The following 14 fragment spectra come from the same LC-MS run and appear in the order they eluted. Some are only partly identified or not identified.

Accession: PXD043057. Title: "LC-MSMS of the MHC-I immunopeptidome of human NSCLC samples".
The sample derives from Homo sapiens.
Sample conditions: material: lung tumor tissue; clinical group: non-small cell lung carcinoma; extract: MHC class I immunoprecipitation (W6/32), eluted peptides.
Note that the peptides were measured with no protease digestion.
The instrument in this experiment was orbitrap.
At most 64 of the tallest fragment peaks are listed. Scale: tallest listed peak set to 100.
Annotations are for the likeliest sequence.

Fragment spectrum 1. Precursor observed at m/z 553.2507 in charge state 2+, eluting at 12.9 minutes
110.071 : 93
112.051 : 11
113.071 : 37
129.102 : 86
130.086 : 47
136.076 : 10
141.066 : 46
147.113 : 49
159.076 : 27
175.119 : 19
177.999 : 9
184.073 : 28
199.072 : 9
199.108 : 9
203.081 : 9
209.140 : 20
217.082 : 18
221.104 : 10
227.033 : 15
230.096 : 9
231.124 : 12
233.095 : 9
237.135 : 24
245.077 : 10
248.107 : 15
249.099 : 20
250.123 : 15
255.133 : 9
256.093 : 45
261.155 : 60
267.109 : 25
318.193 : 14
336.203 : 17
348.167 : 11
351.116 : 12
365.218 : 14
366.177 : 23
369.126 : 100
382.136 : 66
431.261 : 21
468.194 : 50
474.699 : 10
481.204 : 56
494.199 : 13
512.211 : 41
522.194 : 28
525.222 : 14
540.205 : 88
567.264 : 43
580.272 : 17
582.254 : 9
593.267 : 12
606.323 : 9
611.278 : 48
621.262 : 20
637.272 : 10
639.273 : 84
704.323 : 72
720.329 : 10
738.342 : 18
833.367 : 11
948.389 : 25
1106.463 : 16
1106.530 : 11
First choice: unassigned

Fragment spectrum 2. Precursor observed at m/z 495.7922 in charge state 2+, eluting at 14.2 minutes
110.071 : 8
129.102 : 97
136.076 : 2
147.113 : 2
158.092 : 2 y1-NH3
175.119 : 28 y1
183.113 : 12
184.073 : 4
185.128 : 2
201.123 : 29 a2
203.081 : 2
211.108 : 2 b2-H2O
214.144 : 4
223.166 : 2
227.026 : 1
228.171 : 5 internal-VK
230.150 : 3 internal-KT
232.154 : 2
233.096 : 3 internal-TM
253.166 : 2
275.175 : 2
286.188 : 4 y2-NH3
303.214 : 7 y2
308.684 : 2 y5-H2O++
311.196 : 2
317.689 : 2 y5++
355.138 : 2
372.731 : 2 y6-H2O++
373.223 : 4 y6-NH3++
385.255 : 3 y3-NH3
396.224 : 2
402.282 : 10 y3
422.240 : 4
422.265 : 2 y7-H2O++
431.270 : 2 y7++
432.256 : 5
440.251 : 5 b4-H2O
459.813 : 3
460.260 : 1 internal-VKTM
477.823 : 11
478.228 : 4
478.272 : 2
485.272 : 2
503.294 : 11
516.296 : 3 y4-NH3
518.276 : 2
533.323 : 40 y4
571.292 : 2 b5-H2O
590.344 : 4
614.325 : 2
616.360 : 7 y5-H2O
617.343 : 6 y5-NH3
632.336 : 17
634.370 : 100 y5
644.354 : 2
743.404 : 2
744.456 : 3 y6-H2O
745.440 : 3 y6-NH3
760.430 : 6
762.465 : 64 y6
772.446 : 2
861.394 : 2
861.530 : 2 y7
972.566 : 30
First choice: EVKTMVKR
Estimated confidence: almost certain
Formula: C42H79N13O12S; Bonds covered: 7 of 7

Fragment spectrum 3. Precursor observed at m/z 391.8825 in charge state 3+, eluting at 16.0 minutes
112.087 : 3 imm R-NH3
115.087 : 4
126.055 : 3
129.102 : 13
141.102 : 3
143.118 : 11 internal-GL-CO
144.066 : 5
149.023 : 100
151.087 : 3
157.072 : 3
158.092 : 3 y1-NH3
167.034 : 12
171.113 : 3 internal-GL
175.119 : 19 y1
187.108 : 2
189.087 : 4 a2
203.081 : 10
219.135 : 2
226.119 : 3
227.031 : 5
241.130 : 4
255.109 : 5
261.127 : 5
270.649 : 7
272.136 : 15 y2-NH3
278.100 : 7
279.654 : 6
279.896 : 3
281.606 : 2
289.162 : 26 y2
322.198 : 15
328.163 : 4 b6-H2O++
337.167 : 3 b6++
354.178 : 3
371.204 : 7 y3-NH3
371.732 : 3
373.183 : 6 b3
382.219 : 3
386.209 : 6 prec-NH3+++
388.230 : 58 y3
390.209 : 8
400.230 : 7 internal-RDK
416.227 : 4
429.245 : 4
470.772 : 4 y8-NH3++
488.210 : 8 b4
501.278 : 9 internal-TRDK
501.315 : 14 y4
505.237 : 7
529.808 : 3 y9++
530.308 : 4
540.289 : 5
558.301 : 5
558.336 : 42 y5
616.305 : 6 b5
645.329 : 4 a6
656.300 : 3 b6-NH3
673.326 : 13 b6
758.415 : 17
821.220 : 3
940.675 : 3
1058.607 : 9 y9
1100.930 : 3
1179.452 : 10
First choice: DTRDKGLVNR
Estimated confidence: almost certain
Formula: C47H84N18O17; Bonds covered: 8 of 9

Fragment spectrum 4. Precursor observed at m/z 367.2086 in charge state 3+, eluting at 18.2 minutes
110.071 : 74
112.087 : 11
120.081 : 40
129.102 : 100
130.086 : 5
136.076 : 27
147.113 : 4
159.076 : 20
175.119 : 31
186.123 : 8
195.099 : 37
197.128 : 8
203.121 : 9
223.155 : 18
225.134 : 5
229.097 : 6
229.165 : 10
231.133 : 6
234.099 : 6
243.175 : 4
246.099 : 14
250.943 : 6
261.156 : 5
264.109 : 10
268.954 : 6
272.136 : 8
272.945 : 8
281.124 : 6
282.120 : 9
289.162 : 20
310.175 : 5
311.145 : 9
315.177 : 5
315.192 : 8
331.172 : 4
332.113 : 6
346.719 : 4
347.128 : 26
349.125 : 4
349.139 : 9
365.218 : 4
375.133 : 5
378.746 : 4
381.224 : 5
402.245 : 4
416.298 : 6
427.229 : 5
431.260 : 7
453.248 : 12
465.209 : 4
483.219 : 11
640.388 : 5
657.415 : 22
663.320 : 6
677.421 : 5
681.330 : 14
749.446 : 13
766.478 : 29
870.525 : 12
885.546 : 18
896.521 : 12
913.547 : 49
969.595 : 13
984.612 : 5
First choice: no confident match

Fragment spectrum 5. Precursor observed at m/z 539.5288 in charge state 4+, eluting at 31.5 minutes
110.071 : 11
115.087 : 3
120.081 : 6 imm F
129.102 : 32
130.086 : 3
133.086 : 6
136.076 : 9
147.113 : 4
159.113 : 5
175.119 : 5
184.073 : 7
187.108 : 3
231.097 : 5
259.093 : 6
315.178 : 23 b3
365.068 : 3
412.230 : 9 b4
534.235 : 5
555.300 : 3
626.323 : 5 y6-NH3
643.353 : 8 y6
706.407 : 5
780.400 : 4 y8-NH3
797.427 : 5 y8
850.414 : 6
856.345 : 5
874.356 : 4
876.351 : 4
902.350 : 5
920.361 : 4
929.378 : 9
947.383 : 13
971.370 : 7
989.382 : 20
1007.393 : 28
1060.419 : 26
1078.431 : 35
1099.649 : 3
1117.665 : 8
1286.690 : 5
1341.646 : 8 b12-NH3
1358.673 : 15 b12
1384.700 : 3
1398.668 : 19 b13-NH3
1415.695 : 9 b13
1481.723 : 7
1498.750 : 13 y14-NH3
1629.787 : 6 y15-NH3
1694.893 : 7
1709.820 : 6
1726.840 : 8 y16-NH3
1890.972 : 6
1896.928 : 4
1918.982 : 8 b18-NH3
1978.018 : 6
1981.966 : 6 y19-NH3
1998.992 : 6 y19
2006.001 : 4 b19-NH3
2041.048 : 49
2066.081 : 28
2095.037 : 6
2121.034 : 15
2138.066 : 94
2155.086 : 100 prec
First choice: RTGPPMGSRFRDGPPLRGSN
Estimated confidence: highly likely
Formula: C90H147N33O27S; Bonds covered: 6 of 19

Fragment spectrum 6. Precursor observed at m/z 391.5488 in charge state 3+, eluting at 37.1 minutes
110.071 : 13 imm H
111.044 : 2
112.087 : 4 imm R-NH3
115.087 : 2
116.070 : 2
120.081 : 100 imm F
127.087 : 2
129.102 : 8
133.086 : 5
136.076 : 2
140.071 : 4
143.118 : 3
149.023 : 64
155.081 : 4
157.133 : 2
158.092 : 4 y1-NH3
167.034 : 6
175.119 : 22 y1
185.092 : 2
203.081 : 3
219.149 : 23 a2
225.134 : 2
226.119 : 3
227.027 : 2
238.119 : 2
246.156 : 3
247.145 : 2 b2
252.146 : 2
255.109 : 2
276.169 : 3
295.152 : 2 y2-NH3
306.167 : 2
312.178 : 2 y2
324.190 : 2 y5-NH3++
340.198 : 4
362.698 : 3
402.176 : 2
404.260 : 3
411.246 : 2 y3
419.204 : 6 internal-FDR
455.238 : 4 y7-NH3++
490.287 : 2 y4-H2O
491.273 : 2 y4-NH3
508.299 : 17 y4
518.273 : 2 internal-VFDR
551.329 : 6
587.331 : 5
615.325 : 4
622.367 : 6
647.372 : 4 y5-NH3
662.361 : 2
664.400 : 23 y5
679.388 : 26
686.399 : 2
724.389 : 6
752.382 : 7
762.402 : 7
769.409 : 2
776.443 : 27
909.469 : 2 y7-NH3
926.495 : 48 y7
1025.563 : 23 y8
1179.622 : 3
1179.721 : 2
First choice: FVFDRPVHR
Estimated confidence: almost certain
Formula: C55H81N17O12; Bonds covered: 7 of 8

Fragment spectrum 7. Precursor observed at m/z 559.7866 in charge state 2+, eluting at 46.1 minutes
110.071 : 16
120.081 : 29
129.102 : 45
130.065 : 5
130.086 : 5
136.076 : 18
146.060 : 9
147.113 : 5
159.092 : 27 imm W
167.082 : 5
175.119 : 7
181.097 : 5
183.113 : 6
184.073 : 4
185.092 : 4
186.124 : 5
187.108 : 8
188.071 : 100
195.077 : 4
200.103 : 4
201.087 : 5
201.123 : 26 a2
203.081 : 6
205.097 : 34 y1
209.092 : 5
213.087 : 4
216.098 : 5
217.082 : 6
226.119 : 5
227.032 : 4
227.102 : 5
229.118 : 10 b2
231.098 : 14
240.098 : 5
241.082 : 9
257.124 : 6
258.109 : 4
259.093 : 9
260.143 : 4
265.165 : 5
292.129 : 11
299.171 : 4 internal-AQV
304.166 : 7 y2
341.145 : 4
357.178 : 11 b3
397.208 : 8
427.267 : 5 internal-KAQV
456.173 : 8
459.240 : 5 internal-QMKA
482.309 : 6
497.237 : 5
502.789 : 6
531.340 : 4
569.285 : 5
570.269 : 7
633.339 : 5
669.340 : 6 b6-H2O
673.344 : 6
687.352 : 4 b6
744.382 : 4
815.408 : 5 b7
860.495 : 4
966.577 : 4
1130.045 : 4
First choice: VEQMKAQVW
Estimated confidence: highly likely
Formula: C50H79N13O14S; Bonds covered: 5 of 8

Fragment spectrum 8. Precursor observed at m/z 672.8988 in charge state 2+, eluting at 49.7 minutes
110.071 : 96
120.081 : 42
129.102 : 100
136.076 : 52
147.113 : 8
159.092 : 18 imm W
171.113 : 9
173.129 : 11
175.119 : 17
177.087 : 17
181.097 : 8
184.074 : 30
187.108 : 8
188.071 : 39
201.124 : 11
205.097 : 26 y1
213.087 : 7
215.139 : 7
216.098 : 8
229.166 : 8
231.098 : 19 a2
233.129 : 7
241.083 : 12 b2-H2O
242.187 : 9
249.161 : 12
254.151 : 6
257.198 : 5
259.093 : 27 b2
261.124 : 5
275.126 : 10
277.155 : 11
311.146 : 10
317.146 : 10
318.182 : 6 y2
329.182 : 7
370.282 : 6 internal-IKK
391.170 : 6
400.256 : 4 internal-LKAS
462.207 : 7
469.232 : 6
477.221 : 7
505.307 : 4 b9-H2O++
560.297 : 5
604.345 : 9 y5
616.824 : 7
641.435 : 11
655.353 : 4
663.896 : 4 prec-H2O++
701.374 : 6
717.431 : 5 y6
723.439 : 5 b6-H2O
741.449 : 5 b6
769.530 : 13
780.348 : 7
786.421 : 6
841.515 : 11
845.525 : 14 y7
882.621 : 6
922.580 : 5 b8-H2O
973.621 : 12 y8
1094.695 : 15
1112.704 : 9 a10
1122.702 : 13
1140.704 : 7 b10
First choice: EEIKKLKASLW
Estimated confidence: almost certain
Formula: C63H105N15O17; Bonds covered: 7 of 10

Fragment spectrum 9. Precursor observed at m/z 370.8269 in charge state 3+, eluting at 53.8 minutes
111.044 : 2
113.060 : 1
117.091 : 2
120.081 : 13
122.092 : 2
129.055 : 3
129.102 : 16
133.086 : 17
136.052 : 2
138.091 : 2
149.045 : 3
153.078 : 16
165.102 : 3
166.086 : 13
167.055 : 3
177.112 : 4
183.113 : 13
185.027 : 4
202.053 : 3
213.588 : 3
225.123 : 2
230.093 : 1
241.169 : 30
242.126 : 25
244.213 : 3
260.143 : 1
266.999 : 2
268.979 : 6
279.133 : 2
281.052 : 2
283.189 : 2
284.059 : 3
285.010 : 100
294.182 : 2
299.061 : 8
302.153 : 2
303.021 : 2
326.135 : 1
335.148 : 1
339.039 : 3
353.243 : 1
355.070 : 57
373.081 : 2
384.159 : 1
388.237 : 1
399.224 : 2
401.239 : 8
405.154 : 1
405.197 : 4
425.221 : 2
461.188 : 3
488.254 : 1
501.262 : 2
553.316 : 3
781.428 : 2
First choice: unknown

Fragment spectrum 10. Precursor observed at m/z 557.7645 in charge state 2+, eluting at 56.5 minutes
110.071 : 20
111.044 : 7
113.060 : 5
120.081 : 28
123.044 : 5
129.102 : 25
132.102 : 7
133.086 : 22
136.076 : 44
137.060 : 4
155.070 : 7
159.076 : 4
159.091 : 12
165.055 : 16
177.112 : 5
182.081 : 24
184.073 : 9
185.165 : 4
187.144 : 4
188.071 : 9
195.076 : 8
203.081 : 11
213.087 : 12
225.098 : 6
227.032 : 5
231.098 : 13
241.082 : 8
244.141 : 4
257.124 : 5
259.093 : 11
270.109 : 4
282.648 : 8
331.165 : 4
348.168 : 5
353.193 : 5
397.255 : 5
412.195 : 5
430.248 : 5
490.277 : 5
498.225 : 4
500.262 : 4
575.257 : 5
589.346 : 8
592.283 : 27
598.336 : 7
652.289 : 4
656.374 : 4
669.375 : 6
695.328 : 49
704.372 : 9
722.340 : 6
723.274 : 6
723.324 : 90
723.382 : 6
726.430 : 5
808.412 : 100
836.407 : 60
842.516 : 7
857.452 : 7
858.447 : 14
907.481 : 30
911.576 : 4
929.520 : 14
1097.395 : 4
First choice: not identified

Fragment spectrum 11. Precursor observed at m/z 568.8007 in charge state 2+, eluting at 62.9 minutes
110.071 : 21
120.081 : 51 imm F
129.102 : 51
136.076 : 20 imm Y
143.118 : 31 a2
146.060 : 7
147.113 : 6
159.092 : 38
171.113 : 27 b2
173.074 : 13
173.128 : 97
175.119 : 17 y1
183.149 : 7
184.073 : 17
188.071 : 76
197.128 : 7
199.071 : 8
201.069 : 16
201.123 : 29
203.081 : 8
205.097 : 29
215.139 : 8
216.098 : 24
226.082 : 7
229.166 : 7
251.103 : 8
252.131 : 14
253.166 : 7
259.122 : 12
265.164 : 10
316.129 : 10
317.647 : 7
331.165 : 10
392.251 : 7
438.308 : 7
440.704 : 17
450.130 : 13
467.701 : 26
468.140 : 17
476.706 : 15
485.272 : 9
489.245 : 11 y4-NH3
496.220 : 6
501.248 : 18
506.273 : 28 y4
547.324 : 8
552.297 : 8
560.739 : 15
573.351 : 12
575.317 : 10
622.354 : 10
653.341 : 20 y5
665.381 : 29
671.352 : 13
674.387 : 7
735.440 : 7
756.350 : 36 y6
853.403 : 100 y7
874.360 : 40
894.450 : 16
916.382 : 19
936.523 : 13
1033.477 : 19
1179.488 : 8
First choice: AVIPCFPYAR
Estimated confidence: almost certain
Formula: C54H81N13O12S; Bonds covered: 6 of 9

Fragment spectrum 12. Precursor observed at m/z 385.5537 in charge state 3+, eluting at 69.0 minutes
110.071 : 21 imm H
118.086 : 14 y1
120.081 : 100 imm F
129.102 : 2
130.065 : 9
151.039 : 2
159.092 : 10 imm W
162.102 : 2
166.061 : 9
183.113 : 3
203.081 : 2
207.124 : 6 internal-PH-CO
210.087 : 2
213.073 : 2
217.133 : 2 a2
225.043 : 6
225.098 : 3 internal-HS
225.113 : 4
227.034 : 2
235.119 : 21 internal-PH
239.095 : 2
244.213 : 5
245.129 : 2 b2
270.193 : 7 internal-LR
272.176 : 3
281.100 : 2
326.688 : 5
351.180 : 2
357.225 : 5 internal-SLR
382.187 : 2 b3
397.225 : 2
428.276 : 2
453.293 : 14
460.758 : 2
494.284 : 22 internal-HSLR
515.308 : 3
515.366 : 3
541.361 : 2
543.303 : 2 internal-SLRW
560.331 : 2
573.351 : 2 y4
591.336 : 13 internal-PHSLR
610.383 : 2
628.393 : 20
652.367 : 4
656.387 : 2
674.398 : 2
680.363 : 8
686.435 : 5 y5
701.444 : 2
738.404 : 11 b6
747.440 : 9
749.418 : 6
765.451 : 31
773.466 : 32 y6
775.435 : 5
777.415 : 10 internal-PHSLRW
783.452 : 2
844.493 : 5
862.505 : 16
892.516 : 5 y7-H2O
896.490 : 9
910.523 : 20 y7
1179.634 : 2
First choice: FPHSLRWIV
Estimated confidence: almost certain
Formula: C57H83N15O11; Bonds covered: 6 of 8

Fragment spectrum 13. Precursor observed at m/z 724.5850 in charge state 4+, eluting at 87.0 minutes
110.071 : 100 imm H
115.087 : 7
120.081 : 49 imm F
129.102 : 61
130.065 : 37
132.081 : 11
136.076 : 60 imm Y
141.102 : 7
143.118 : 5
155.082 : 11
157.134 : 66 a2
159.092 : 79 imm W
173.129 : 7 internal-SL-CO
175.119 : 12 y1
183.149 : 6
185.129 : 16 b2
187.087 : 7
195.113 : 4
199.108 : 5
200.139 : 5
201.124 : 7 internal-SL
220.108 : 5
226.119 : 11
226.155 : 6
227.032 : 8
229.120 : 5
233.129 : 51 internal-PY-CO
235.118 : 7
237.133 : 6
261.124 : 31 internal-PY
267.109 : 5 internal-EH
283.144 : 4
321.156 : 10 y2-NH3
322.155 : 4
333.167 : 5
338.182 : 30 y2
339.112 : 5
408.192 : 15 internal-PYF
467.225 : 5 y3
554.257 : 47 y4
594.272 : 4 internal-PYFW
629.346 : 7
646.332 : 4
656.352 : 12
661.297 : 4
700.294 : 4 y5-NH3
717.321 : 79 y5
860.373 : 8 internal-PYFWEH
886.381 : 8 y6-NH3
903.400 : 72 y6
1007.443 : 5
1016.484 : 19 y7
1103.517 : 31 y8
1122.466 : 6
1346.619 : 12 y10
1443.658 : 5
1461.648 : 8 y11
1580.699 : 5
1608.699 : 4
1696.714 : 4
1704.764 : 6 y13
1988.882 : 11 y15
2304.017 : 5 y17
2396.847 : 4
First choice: ALPYFWEHFDKDGWSLWYSEYR
Estimated confidence: almost certain
Formula: C142H179N31O36; Bonds covered: 14 of 21

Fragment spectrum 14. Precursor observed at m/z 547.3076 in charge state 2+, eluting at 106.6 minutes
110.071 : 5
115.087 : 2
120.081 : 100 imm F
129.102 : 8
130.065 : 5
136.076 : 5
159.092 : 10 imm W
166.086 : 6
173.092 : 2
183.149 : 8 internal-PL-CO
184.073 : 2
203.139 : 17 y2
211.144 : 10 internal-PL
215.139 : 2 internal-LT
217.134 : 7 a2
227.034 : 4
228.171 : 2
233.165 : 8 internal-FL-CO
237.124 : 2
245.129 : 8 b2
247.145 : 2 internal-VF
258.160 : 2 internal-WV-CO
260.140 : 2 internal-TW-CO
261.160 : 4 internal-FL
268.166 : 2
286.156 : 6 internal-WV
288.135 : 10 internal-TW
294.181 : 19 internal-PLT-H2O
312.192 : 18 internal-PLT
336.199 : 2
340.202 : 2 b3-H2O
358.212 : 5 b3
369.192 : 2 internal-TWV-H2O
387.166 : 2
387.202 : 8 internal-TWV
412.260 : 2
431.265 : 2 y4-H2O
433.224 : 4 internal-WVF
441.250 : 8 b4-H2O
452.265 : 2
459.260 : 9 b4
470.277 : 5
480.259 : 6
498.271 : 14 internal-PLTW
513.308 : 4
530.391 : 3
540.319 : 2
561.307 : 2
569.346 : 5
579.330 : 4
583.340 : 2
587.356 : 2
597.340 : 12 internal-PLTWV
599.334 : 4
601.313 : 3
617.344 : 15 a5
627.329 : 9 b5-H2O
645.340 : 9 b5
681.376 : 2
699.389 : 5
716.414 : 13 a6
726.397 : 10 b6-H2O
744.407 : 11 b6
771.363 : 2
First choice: FPLTWVFLA
Estimated confidence: highly likely
Formula: C58H80N10O11; Bonds covered: 6 of 8